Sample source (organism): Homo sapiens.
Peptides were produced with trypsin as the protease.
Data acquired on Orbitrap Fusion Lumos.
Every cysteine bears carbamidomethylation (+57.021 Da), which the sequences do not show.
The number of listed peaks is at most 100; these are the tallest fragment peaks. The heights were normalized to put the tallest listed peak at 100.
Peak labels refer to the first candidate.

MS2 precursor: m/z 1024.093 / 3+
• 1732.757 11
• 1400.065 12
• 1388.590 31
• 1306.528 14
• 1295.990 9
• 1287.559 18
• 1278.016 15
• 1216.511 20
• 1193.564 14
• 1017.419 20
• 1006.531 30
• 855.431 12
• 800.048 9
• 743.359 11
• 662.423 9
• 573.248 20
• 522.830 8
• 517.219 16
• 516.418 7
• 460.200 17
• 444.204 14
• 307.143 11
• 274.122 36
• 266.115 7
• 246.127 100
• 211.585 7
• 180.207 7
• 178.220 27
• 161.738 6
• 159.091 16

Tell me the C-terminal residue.
Lysine (K)

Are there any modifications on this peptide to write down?
Modifications to report: none.

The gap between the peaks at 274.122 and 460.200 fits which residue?
For a gap of 186.078, the match is tryptophan (W), with residue mass 186.079.

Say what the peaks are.
307.143 [y2]; 444.204 [y3]; 573.248 [y4]; 743.359 [y6]; 1017.419 [y8]; 1216.511 [y10]; 1287.559 [y11]; 1388.590 [y12]; 1732.757 [y15]; 274.122 [b2]; 460.200 [b3]; 517.219 [b4]; 246.127 [a2]; 159.091 [imm(W)]

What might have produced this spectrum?
CIWGPSYWCQNTETAAQCNAVEHCK
How sure: near certain, 99%

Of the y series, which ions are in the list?
y2, y3, y4, y6, y8, y10, y11, y12 and y15.